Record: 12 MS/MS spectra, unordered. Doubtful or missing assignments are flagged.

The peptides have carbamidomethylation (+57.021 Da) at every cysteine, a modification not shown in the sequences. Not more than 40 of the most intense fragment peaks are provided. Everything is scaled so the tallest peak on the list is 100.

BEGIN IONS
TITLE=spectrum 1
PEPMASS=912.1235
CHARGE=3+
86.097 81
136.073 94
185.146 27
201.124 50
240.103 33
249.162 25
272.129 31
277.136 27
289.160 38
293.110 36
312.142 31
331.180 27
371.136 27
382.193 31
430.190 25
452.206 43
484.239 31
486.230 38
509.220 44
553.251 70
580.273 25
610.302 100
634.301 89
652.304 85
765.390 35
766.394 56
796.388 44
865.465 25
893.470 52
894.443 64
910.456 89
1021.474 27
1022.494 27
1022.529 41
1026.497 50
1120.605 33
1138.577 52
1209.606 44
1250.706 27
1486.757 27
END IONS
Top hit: DAQHTVLQQVEYLALDNSVTGYNR
Confidence in the match: highly likely
Could also be: nothing close
Precursor mass error: +4.7 ppm; Intensity explained: 39%; Cleavages seen: 7 of 23; Precursor neutral mass: 2733.349 Da
Peak labels:
mz,ion
610.302,y5
136.073,Imm-Y
634.301,b6-H2O
910.456,y8
652.304,b6
86.097,Imm-L/I
796.388,y7
1209.606,y11
289.160,y2
765.390,b7

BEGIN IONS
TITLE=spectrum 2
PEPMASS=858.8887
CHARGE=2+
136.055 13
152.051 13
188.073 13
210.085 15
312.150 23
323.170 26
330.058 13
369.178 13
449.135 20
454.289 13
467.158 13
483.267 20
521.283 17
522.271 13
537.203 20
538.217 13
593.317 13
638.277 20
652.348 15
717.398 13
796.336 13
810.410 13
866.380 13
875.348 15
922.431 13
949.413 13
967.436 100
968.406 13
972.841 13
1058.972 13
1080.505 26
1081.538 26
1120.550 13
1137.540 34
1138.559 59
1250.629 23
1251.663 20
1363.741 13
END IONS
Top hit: ES(ph)GLLGLTEVTSDCR
Confidence in the match: highly likely
Could also be: nothing close
Precursor mass error: +11.1 ppm; Intensity explained: 37%; Cleavages seen: 6 of 14; Precursor neutral mass: 1715.763 Da
Peak labels:
mz,ion
967.436,y8
1137.540,y10
1080.505,y9
1250.629,y11
449.135,b4-H2O
537.203,y4
866.380,y7
369.178,b4-H3PO4
467.158,b4
949.413,y8-H2O

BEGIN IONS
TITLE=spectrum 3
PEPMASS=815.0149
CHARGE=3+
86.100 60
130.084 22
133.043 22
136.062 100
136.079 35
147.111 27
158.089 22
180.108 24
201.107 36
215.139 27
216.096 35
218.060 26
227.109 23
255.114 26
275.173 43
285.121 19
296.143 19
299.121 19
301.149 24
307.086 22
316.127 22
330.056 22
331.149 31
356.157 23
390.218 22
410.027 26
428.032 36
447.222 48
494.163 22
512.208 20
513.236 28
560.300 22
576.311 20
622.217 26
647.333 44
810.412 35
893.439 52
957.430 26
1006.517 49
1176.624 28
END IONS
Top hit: NTCTYCSVGCGLLM(ox)YSLGDGAK
Confidence in the match: highly likely
Could also be: nothing close
Precursor mass error: -3.9 ppm; Intensity explained: 39%; Cleavages seen: 8 of 21; Precursor neutral mass: 2442.023 Da
Peak labels:
mz,ion
893.439,y9-CH4SO
1006.517,y10-CH4SO
447.222,y5
647.333,y7
275.173,y3
216.096,b2
810.412,y8
1176.624,y12-CH4SO
147.111,y1
622.217,b5-H2O
957.430,y9
560.300,y6
130.084,y1-NH3
133.043,Imm-C(cam)

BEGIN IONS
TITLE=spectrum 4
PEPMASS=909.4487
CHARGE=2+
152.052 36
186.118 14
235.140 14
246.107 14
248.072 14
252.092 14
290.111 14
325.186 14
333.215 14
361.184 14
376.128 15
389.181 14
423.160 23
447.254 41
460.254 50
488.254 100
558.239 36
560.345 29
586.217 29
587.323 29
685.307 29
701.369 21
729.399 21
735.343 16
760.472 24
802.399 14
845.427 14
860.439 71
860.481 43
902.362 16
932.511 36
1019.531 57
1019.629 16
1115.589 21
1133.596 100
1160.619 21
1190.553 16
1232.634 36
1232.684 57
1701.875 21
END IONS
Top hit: VYS(ph)GVVNSGDTVLNSVK
Confidence in the match: almost certain
Could also be: nothing close
Precursor mass error: +12.1 ppm; Intensity explained: 55%; Cleavages seen: 7 of 16; Precursor neutral mass: 1816.883 Da
Peak labels:
mz,ion
488.254,b5-H3PO4
1133.596,y11
860.439,p-H3PO4++
1019.531,y10
447.254,y4
932.511,y9
1232.634,y12
685.307,b6
560.345,y5
586.217,b5
587.323,b6-H3PO4
701.369,b7-H3PO4
1115.589,y11-H2O
389.181,b4-H3PO4
845.427,b9-H3PO4
235.140,a2
333.215,y3

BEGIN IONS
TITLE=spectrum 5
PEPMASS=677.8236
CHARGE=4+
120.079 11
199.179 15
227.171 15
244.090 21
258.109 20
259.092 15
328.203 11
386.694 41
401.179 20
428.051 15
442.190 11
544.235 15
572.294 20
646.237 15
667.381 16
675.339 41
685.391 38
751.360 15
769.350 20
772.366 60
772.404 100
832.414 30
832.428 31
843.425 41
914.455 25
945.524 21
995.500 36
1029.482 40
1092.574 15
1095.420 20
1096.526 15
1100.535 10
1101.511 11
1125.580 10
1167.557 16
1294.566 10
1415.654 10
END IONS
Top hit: TQTGALIM(ox)IFDSADGAADAAPAQAEEK
Confidence in the match: highly likely
Could also be: nothing close
Precursor mass error: +0.2 ppm; Intensity explained: 45%; Cleavages seen: 11 of 26; Precursor neutral mass: 2707.265 Da
Peak labels:
mz,ion
386.694,y7++
675.339,y6
843.425,y8
1029.482,y10
685.391,b7
832.428,b8
914.455,y9
945.524,b9
258.109,internal AAD
572.294,b6
667.381,b7-H2O
259.092,internal EE
1092.574,b10
442.190,b5-NH3
120.079,Imm-F
1100.535,y11

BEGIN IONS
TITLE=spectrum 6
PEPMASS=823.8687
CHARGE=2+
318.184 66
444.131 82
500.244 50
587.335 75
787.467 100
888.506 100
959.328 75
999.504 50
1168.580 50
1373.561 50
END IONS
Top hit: AY(ph)EDAETVTGVINGK
Confidence in the match: about even
Could also be: AYEDAET(ph)VTGVINGK, less likely
These differ only in where the modification sits.
Precursor neutral mass: 1645.723 Da
Peak labels for the first candidate:
mz,ion
787.467,y8
888.506,y9
959.328,b8

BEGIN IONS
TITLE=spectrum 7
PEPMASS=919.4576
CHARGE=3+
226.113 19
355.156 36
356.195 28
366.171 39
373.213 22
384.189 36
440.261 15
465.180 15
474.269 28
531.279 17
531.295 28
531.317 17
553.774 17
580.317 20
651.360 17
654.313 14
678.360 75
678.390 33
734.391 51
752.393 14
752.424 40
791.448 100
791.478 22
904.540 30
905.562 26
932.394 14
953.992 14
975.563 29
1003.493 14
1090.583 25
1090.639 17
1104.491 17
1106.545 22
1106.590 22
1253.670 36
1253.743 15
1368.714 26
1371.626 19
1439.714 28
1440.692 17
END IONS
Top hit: T(ph)QTAPVATPQELADYDAIIFGTPTR
Confidence in the match: more likely than not
Could also be: TQT(ph)APVATPQELADYDAIIFGTPTR, less likely
These differ only in where the modification sits.
Precursor neutral mass: 2755.351 Da
Peak labels for the first candidate:
mz,ion
791.448,y7
678.360,y6
1253.670,y11
384.189,b4-H3PO4
904.540,y8
975.563,y9
1439.714,y13
356.195,y3-NH3
474.269,y4
531.295,y5
1090.583,y10
373.213,y3
1106.545,b11-H3PO4
580.317,b6-H3PO4
1371.626,b13-NH3
654.313,internal PQELAD
752.393,b8-H3PO4
953.992,y17++

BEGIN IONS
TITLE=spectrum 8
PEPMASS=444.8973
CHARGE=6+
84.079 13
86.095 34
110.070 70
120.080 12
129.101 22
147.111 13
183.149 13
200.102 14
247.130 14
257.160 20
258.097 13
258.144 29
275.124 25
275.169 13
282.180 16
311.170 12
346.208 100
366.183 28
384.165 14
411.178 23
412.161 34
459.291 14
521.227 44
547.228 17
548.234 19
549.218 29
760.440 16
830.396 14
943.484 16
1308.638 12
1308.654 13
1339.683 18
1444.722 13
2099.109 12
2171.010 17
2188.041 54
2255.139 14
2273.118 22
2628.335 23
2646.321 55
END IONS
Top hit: QYHHPLAIHLDHHTKFDDIAQK
Confidence in the match: highly likely
Could also be: nothing close
Precursor mass error: +1.7 ppm; Intensity explained: 67%; Cleavages seen: 6 of 21; Precursor neutral mass: 2663.340 Da
Peak labels:
mz,ion
346.208,y3
110.070,Imm-H
2188.041,b18-H2O
412.161,b3-NH3
86.095,Imm-L/I
549.218,b4-NH3
258.144,y2-NH3
275.124,internal HH
411.178,b3-H2O
129.101,y1-H2O
257.160,y2-H2O
548.234,b4-H2O
1339.683,y11
943.484,b8-NH3
282.180,internal PLA
459.291,y4
247.130,internal HH-CO
200.102,internal AQ
830.396,b7-NH3
1444.722,b12-H2O
1308.654,b11-NH3
275.169,y2
147.111,y1
2099.109,y18
120.080,Imm-F

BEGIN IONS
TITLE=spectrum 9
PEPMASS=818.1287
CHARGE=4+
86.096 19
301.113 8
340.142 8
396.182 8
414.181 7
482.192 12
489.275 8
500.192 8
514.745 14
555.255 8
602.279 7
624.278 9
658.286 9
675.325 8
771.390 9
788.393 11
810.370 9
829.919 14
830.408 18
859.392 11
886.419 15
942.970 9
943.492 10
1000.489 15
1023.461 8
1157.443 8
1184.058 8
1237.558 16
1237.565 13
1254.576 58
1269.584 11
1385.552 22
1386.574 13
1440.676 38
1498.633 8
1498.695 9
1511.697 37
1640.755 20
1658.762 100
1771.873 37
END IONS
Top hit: LGGGELNFS(ph)SDIDLIFAWPEHGCTQGGRR
Confidence in the match: about even
Could also be: LGGGELNFSS(ph)DIDLIFAWPEHGCTQGGRR, about even
These differ only in where the modification sits.
Precursor neutral mass: 3268.486 Da
Peak labels for the first candidate:
mz,ion
1658.762,y14
1254.576,y11
1440.676,y12
1511.697,y13
1771.873,y15
1385.552,b13
1640.755,y14-H2O
86.096,Imm-L/I
1237.558,y11-NH3
886.419,y15++
1000.489,y17++
514.745,y9++
788.393,b8
942.970,y16++
1157.443,b11
396.182,b5-H2O
301.113,internal GGGE
489.275,internal DLIF
1498.633,b14

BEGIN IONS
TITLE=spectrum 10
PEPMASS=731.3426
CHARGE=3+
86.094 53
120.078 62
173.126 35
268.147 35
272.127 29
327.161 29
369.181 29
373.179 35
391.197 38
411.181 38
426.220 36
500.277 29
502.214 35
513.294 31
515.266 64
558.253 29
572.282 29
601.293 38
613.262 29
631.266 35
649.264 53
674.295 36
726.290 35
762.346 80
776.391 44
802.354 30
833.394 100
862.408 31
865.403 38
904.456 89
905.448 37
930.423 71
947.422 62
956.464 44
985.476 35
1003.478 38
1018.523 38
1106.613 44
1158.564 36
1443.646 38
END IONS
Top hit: FFTFMSIEEINALEEEDK
Confidence in the match: highly likely
Could also be: nothing close
Precursor mass error: +1.3 ppm; Intensity explained: 28%; Cleavages seen: 5 of 17; Precursor neutral mass: 2191.006 Da
Peak labels:
mz,ion
833.394,y7
762.346,y6
947.422,y8
120.078,Imm-F
86.094,Imm-L/I
649.264,y5
674.295,b5
502.214,y4-H2O

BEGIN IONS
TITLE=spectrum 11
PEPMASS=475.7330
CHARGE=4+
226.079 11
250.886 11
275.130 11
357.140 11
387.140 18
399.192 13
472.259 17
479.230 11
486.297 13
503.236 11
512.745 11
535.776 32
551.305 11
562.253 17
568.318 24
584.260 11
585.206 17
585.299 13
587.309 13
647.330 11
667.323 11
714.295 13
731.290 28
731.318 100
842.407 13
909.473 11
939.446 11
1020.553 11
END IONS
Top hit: QM(ox)QVGGKDPLVPEENDK
Confidence in the match: highly likely
Could also be: nothing close
Precursor mass error: -0.8 ppm; Intensity explained: 43%; Cleavages seen: 4 of 16; Precursor neutral mass: 1898.903 Da
Peak labels:
mz,ion
731.318,y6
535.776,b10++
387.140,b3-NH3
585.299,b11++
714.295,y6-NH3
479.230,b9++
503.236,b4
939.446,b9-H2O

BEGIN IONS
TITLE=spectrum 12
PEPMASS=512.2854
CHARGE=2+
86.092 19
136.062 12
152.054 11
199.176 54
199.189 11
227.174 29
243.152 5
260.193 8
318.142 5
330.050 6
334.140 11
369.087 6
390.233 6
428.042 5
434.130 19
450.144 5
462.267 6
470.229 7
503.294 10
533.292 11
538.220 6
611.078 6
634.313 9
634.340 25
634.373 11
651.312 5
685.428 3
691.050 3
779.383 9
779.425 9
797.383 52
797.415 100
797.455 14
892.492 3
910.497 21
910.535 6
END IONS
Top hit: LIYTASDLK
Confidence in the match: highly likely
Could also be: nothing close
Precursor mass error: -8.4 ppm; Intensity explained: 42%; Cleavages seen: 5 of 8; Precursor neutral mass: 1022.556 Da
Peak labels:
mz,ion
797.415,y7
227.174,b2
634.340,y6
910.497,y8
533.292,y5
503.294,p-H2O++
779.383,y7-H2O
260.193,y2
390.233,b3
892.492,y8-H2O

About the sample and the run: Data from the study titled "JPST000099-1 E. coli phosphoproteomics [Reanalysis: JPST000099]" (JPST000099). This one is from Escherichia coli. Cleavage enzyme: trypsin. The mass spectrometer was TripleTOF 5600.